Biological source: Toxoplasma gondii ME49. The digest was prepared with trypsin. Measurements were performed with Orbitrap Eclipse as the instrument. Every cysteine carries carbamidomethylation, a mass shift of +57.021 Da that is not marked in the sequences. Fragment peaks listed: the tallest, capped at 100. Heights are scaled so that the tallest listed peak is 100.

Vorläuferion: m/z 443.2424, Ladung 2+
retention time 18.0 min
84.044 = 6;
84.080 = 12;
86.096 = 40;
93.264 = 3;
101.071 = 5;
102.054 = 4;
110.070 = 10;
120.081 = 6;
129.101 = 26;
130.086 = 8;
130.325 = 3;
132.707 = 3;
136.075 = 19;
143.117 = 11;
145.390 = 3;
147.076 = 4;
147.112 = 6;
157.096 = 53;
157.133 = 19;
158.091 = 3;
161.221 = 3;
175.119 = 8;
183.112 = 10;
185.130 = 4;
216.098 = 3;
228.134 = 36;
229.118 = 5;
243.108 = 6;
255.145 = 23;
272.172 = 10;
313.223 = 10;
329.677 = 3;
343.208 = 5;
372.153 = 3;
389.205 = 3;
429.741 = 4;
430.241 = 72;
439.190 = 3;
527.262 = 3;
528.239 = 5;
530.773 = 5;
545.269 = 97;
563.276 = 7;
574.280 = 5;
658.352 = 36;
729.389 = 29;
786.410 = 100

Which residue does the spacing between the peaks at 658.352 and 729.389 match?
Gap 71.037: alanine (A), residue mass 71.037.

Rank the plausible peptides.
* VGAIDSAPR (99%)

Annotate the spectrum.
786.410: y8, 545.269: y5, 430.241: y4, 157.096: b2, 86.096: Imm-L/I, 658.352: y6, 228.134: b3, 729.389: y7, 129.101: a2, 255.145: y2-NH3, 157.133: AI-CO internal, 272.172: y2, 175.119: y1, 343.208: y3, 229.118: ID internal, 528.239: y5-NH3, 185.130: AI internal, 527.262: y5-H2O, 158.091: y1-NH3, 329.677: y6++

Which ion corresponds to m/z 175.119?
For m/z 175.119, the assignment is y1: the last residue (R), charge 1+.

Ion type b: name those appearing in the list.
b2 and b3.

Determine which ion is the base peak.
The peak at m/z 786.410 is the ion y8, which here means the last 8 residues (GAIDSAPR), charge 1+.